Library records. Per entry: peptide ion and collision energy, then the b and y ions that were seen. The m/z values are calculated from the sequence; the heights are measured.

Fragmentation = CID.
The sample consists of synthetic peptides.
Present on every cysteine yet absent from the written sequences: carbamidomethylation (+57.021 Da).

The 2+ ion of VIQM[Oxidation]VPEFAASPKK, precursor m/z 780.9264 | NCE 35
[
275.208 / 9 y2+
341.218 / 61 b3+
372.261 / 45 y3+
439.243 / 2 y8++
459.293 / 72 y4+
488.254 / 131 b4+
530.330 / 45 y5+
537.303 / 16 y10++
587.322 / 148 b5+
601.367 / 48 y6+
610.821 / 57 y11++
674.850 / 241 y12++
684.375 / 12 b6+
707.874 / 25 b13++
731.392 / 70 y13++
748.435 / 561 y7+
813.417 / 19 b7+
877.478 / 20 y8+
960.486 / 30 b8+
974.531 / 999 y9+
1031.523 / 40 b9+
1073.599 / 149 y10+
1102.560 / 49 b10+
1189.592 / 43 b11+
1220.634 / 147 y11+
1286.645 / 5 b12+
1348.693 / 34 y12+
1414.740 / 16 b13+
1461.777 / 1 y13+
]

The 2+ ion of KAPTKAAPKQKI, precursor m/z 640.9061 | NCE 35
[
200.139 / 8 b2+
260.197 / 85 y2+
378.242 / 5 y7++
383.235 / 3 b8++
388.255 / 23 y3+
398.240 / 42 b4+
442.290 / 28 y8++
447.282 / 44 b9++
492.814 / 19 y9++
511.311 / 245 b10++
516.350 / 18 y4+
526.335 / 96 b5+
541.340 / 999 y10++
575.359 / 913 b11++
576.859 / 708 y11++
597.372 / 45 b6+
613.403 / 304 y5+
668.409 / 197 b7+
684.440 / 117 y6+
755.477 / 135 y7+
765.462 / 24 b8+
883.572 / 49 y8+
893.557 / 198 b9+
984.620 / 26 y9+
1021.615 / 124 b10+
1081.673 / 192 y10+
1152.710 / 55 y11+
]

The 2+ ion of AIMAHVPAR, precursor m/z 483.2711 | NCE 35
[
175.119 / 53 y1+
185.128 / 96 b2+
221.642 / 1 y4++
246.156 / 9 y2+
290.172 / 318 y5++
312.170 / 3 b6++
316.169 / 163 b3+
325.690 / 223 y6++
343.209 / 585 y3+
387.206 / 74 b4+
391.211 / 999 y7++
396.215 / 3 b8++
442.277 / 465 y4+
447.753 / 120 y8++
524.265 / 184 b5+
579.336 / 663 y5+
623.333 / 354 b6+
650.373 / 356 y6+
720.386 / 7 b7+
781.414 / 384 y7+
791.423 / 27 b8+
894.498 / 2 y8+
]

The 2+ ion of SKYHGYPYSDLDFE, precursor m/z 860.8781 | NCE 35
[
295.129 / 131 y2+
379.198 / 13 b3+
410.156 / 28 y3+
417.201 / 5 b7++
516.257 / 124 b4+
523.240 / 39 y4+
542.248 / 9 b9++
573.278 / 52 b5+
599.762 / 81 b10++
638.267 / 17 y5+
656.304 / 102 b11++
671.783 / 6 y11++
713.817 / 701 b12++
725.299 / 55 y6+
736.341 / 725 b6+
753.315 / 7 y12++
787.352 / 999 b13++
817.362 / 24 y13++
833.394 / 44 b7+
888.362 / 14 y7+
985.415 / 718 y8+
996.457 / 172 b8+
1083.489 / 71 b9+
1148.478 / 62 y9+
1198.516 / 180 b10+
1205.500 / 136 y10+
1311.600 / 185 b11+
1342.559 / 46 y11+
1426.627 / 252 b12+
1505.622 / 49 y12+
1573.696 / 9 b13+
]

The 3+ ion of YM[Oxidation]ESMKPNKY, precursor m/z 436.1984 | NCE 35
[
182.081 / 294 y1+
261.140 / 147 y4++
310.176 / 66 y2+
311.106 / 125 b2+
325.187 / 65 y5++
390.707 / 121 y6++
424.219 / 999 y3+
440.149 / 14 b3+
442.188 / 20 b7++
498.745 / 543 y8++
499.210 / 371 b8++
521.272 / 412 y4+
527.181 / 94 b4+
563.257 / 725 b9++
572.262 / 982 y9++
649.367 / 38 y5+
658.221 / 64 b5+
780.407 / 11 y6+
786.316 / 6 b6+
867.439 / 8 y7+
997.412 / 2 b8+
]